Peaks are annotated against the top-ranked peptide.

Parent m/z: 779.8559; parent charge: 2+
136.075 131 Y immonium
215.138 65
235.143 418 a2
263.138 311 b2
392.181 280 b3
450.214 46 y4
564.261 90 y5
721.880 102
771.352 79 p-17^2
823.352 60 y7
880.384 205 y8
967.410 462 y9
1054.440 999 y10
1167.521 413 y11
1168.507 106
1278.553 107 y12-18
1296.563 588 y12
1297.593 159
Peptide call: YVELSSGC(+57.02)VNSSEK - 99%
Modified residues: carbamidomethylation on C8 | Monoisotopic mass: 1557.6981 Da | Mass error: -0.5 ppm | Matched intensity: 91% | Cleavages seen: 8 of 13 | Neutral mass: 1557.697 Da | Residues whose order the peaks leave open: Y1-V2, C8-V9, S11-K14

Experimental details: The sample was obtained from Drosophila melanogaster. Sample conditions: strain: S2 cells; material: nuclear extract; extract: immunoprecipitation eluate. Proteolytic enzyme: trypsin. Acquisition instrument: Orbitrap Fusion Lumos.